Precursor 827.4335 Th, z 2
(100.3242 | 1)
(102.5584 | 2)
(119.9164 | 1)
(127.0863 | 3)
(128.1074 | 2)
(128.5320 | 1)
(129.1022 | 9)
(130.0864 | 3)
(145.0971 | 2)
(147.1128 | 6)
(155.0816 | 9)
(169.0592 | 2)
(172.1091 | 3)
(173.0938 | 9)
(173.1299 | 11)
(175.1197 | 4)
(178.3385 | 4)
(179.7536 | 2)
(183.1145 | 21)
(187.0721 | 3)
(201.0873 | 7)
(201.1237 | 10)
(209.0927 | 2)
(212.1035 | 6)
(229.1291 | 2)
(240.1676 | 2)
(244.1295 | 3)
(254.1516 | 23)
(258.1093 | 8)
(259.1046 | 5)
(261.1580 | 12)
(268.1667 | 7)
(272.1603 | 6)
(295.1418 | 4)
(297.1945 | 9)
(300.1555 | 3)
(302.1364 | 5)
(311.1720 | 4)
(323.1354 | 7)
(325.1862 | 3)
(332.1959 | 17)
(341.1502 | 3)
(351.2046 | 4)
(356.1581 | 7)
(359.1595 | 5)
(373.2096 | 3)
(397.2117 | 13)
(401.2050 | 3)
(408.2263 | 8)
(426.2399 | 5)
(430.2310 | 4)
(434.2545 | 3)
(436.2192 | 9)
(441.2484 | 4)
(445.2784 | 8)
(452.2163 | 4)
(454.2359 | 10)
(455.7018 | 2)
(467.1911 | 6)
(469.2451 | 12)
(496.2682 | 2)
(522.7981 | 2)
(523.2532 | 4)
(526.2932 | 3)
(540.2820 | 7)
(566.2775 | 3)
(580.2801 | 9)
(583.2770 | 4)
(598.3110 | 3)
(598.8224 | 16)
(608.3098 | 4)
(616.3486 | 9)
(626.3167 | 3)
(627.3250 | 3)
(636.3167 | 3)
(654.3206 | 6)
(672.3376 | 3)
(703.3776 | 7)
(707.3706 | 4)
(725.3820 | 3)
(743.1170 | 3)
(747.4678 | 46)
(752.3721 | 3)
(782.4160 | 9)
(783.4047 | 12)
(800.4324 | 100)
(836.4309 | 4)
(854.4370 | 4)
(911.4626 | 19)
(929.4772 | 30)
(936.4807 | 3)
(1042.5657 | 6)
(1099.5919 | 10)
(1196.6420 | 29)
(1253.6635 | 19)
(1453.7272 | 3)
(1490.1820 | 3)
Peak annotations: y8+ (800.4324), y9+ (929.4772), y12+ (1196.6420), b3-H2O+ (254.1516), b2-H2O+ (183.1145), y13+ (1253.6635), y9-H2O+ (911.4626), y3+ (332.1959), y12++ (598.8224), PGLE internal (397.2117), y8-NH3+ (783.4047), PSGNI internal (469.2451), y2+ (261.1580), a2+ (173.1299), b2+ (201.1237), y11+ (1099.5919), TA internal (173.0938), y6+ (616.3486), y1-H2O+ (129.1022), GP internal (155.0816), y8-H2O+ (782.4160), AQ(deam)G internal (258.1093), y4+ (445.2784), PGL internal (268.1667), PSGN internal (356.1581), PSGNIA internal (540.2820), AQ(deam) internal (201.0873), y7+ (703.3776), y10+ (1042.5657), GPG internal (212.1035), y1+ (147.1128), b3+ (272.1603), TAQ(deam)G internal (359.1595), SGN internal (259.1046), TAQ(deam) internal (302.1364), b9-H2O+ (836.4309), b9+ (854.4370), b8-H2O+ (707.3706), Q(deam)GPG internal (341.1502), a4+ (373.2096), y13++ (627.3250), y15+ (1453.7272), y2-NH3+ (244.1295), b8+ (725.3820), y1-NH3+ (130.0864), b4+ (401.2050), GLE internal (300.1555), Q(deam)G internal (187.0721), GP-CO internal (127.0863), TA-CO internal (145.0971)
First choice: VTAQ(deam)GPGLEPSGNIANK, 99%
Formula: C70H116N20O26; Calculated monoisotopic mass: 1652.8370 Da; Share of listed intensity explained: 71%; Bond coverage: 14 of 16; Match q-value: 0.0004; Observed mass: 1652.852 Da; Order not shown by the fragments: V1-T2, G12-N13

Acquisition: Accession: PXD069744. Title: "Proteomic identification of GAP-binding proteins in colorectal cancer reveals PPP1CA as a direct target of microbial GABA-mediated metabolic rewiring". The material is from Homo sapiens. Experimental condition: strain: RKO; material: cell lysate; health: colorectal cancer; treatment: glyceraldehyde 3-phosphate. Peptides were produced with trypsin as the protease. Fragmentation: HCD; instrument: Orbitrap Fusion Lumos.